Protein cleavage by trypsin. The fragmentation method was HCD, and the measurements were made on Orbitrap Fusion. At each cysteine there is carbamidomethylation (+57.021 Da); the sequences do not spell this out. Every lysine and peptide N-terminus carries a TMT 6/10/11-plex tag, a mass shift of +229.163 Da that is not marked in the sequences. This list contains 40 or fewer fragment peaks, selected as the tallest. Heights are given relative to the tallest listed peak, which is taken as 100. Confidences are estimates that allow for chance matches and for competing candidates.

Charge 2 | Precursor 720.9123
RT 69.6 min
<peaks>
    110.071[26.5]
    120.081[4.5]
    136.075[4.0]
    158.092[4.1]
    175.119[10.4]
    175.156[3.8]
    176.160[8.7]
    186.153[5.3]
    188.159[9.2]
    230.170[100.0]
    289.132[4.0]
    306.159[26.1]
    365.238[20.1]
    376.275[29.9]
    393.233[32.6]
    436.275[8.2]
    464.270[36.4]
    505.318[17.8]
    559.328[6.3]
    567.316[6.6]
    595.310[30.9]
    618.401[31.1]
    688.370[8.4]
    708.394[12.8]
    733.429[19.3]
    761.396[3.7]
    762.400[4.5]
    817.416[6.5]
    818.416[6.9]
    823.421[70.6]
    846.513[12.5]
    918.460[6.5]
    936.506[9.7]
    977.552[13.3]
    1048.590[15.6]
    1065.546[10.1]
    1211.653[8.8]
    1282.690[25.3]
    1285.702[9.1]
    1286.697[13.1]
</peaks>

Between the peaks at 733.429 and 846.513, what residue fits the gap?
The interval measures 113.084 and matches leucine or isoleucine (L/I), residue mass 113.084.

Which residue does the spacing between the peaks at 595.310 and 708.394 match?
The residue matching the gap of 113.084 is leucine or isoleucine (L/I), residue mass 113.084.

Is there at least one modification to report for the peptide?
No modifications to list.

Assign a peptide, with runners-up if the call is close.
YAMLDIEK
Confidence: high

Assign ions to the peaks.
- imm. Y, 136.075
- tag ion, 230.170
- a(1), 365.238
- y(1), 376.275
- b(1), 393.233
- a(2), 436.275
- b(2), 464.270
- y(2), 505.318
- a(3), 567.316
- b(3), 595.310
- y(3), 618.401
- b(4), 708.394
- y(4), 733.429
- b(5), 823.421
- y(5), 846.513
- b(6), 936.506
- y(6), 977.552
- y(7), 1048.590
- b(7), 1065.546

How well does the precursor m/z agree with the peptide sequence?
From the calculated m/z, 720.9123, an error of 0.0 ppm follows.

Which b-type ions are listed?
b1, b2, b3, b4, b5, b6 and b7.

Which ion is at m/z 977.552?
Ion y(6) is the peak at m/z 977.552: the last 6 residues (MLDIEK), charge 1+.